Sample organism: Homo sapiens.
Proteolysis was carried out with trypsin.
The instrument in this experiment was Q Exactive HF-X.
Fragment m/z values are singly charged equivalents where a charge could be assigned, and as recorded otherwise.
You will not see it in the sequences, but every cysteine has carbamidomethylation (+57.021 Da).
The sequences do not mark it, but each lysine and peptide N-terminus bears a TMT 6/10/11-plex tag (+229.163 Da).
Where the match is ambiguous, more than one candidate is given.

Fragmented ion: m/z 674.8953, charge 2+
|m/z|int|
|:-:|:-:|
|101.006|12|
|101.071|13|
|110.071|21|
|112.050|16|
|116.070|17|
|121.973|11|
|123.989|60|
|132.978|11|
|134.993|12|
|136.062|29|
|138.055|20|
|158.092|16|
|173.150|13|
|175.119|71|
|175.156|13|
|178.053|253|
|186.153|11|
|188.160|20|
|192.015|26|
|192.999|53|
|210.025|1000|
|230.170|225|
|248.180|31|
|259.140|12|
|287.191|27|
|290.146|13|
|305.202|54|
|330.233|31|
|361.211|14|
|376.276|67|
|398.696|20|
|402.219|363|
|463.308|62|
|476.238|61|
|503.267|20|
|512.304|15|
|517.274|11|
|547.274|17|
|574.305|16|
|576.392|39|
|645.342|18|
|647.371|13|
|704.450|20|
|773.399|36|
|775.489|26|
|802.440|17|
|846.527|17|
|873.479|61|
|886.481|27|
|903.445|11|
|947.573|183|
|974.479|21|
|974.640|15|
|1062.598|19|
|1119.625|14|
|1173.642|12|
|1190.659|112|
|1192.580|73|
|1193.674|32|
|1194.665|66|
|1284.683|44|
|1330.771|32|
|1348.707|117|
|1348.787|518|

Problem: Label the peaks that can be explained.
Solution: Q immonium at 101.071; whole tag at 230.170; b1 at 287.191; y1 at 376.276; b2 at 402.219; y2 at 463.308; b3 at 503.267; b4 at 574.305; y3 at 576.392; b5 at 645.342; y4 at 704.450; b6 at 773.399; y5 at 775.489; y6 at 846.527; b7 at 886.481; y7 at 947.573; y8 at 1062.598; p at 1348.787

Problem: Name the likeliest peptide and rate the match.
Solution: GN(+0.98)TAAQLSK
Confidence: confident
Also possible: none

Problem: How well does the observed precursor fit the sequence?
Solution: The error is -0.2 ppm, given a calculated m/z of 674.8955.

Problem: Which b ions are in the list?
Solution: b1, b2, b3, b4, b5, b6 and b7.

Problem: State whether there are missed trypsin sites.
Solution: No missed cleavages.

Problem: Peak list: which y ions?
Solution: y1, y2, y3, y4, y5, y6, y7 and y8.